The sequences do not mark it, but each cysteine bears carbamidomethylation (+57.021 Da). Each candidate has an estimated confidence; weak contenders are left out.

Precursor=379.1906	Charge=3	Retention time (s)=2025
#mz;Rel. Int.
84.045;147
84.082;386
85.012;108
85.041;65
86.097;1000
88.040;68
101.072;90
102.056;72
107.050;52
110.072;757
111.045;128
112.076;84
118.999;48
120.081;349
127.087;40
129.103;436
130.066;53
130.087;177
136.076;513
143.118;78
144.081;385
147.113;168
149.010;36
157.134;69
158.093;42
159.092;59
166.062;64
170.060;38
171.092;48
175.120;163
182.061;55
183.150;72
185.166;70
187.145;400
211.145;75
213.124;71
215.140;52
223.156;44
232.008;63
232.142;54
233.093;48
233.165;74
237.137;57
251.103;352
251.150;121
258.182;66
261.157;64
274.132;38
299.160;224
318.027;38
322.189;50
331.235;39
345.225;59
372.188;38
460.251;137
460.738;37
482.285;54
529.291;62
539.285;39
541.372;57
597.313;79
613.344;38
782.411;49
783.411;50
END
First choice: DYFLHAQGGK
Match confidence: good, 90%
Alternative assignments: -
Calculated monoisotopic mass: 1134.5458 Da
Explained intensity: 61%
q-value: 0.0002
Measured neutral mass: 1134.550 Da
Residues the ladder does not order: D1-L4, A6-Q7
Fragment assignments: 147.113 is y1 +K | 261.157 is y3 +GG | 460.251 is y5 +AQ | 597.313 is y6 +H | 299.160 is y6++ | 129.103 is y1-H2O | 130.087 is y1-NH3 | 372.188 is y4-NH3 | 88.040 is a1 | 251.103 is a2 | 223.156 is internal-LH-CO | 251.150 is internal-LH | 322.189 is internal-LHA | 84.045 is Q-NH3 immonium | 84.082 is K-NH3 immonium | 86.097 is L/I immonium | 101.072 is Q immonium | 110.072 is H immonium | 120.081 is F immonium | 136.076 is Y immonium

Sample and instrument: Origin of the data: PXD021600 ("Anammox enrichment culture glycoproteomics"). Organisms in this study: Candidatus Kuenenia stuttgartensis and Candidatus Brocadia sapporoensis. Experimental condition: material: enrichment culture biomass. Digestion of the proteins employed trypsin. These are HCD spectra acquired on Q Exactive.